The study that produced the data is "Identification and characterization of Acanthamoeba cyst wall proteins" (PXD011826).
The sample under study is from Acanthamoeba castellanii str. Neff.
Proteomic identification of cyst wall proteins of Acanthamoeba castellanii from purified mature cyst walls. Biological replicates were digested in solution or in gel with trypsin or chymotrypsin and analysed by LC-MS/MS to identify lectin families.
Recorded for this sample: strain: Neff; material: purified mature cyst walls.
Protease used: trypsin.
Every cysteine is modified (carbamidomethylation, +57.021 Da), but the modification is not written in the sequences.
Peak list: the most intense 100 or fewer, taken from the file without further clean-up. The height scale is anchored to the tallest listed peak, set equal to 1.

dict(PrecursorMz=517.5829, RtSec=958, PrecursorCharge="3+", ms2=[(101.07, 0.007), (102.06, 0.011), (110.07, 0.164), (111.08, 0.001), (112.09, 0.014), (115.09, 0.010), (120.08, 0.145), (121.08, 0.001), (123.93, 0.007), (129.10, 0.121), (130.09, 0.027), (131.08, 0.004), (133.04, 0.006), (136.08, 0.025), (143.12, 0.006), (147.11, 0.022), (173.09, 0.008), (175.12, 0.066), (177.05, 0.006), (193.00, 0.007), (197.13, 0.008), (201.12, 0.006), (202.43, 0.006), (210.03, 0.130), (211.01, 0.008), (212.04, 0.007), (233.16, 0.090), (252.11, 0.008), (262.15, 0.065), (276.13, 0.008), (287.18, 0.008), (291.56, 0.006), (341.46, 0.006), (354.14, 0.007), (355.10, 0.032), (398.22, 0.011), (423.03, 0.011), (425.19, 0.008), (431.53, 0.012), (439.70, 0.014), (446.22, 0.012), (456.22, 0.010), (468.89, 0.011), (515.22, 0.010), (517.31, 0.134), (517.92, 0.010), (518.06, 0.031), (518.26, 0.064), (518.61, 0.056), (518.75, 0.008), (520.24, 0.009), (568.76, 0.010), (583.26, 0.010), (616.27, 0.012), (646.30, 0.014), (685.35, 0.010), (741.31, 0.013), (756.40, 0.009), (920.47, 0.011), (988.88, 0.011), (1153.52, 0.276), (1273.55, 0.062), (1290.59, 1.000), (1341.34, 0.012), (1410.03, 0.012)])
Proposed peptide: FIHNESERFESR
Reliability: probable, 90%
Modified residues: none
Molecular formula: C67H99N21O22
Precursor mass error: -0.3 ppm
Intensity explained: 66%
Cleavages seen: 5 of 11
Order not shown by the fragments: F1-I2, E5-E10
Fragment assignments: 175.12 -> y1; 262.15 -> y2; 520.24 -> y8(2+); 1153.52 -> y9; 1290.59 -> y10; 398.22 -> b3; 568.76 -> y9-NH3(2+); 1273.55 -> y10-NH3; 233.16 -> a2; 252.11 -> int. HN; 102.06 -> immonium E; 110.07 -> immonium H; 112.09 -> immonium R-NH3; 120.08 -> immonium F; 111.08 -> immonium H isotope; 121.08 -> immonium F isotope